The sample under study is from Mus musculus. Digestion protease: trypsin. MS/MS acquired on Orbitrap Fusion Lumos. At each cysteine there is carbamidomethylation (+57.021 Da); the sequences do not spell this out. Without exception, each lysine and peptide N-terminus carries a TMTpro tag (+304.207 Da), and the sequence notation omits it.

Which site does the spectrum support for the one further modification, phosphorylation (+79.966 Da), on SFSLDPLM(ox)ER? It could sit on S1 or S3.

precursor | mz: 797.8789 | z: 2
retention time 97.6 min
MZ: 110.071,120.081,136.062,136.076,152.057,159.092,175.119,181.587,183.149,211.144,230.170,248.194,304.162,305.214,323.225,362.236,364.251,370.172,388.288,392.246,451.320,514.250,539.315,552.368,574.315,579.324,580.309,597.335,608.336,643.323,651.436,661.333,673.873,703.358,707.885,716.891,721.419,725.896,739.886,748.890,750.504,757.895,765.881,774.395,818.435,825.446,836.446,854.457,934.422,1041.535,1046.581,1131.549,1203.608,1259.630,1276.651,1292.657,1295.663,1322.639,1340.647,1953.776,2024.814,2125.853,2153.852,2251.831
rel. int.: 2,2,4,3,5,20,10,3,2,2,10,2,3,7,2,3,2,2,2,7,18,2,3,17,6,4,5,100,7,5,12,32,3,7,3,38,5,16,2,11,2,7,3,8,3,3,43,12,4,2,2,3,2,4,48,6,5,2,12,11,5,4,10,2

Fits S3, not S1: b1 at 392.246 and b2 at 539.315. The site of modification is S3; the peptide is SFS(ph)LDPLM(ox)ER.

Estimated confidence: very high, 99%
Peak identities: y1 +R at 175.119, y2 +E at 304.162, y5 +PLM(ox) at 661.333, b1 +S at 392.246, b2 +F at 539.315, b5 +S(ph)LD at 934.422, y5-CH4SO at 597.335, y5-H2O at 643.323, y7-CH4SO at 825.446, b3-H3PO4 at 608.336, b4-H3PO4 at 721.419, b5-H3PO4 at 836.446, b7-H3PO4 at 1046.581, a1 at 364.251, p-H3PO4^2 at 748.890, p-CH4SO^2 at 765.881, F immonium at 120.081, tag ion at 305.214